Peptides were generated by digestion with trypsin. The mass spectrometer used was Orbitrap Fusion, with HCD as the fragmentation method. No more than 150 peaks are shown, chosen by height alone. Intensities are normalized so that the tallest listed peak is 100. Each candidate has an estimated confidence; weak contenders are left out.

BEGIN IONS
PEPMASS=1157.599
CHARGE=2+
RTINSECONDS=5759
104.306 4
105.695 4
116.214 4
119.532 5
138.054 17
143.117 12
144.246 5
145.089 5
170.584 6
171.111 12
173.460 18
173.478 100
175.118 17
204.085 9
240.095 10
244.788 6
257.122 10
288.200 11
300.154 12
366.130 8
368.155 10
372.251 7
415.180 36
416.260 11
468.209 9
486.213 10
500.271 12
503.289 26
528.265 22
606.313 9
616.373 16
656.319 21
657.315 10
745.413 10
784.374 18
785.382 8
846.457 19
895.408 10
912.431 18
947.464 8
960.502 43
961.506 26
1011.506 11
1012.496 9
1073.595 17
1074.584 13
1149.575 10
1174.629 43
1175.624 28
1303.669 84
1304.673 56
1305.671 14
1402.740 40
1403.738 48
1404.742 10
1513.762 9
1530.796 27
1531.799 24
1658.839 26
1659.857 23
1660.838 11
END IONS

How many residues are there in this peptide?
20 residues in total.

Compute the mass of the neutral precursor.
It is 2313.183 Da, since (m/z − 1.00728) × 2 gives that value.

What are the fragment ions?
175.118,y1
288.200,y2
416.260,y3
503.289,y4
616.373,y5
745.413,y6
846.457,y7
960.502,y8
1073.595,y9
1174.629,y10
1303.669,y11
1402.740,y12
1530.796,y13
1658.839,y14
171.111,b2
300.154,b3
415.180,b4
528.265,b5
656.319,b6
784.374,b7
912.431,b8
1011.506,b9
1513.762,y13-NH3
895.408,b8-NH3
143.117,a2
257.122,internal-QQ
486.213,internal-EDLQ
785.382,b7 iso1
961.506,y8 iso1
1175.624,y10 iso1
1304.673,y11 iso1
1305.671,y11 iso2
1403.738,y12 iso1
1404.742,y12 iso2
1531.799,y13 iso1

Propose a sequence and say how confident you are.
AVEDLQQQVETLNTELSQLR [0.99]

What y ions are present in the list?
y1, y2, y3, y4, y5, y6, y7, y8, y9, y10, y11, y12, y13 and y14.

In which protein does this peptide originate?
Kinectin-like isoform X2 (ROHU_037299, A0A498LSE6), residues 781 to 800.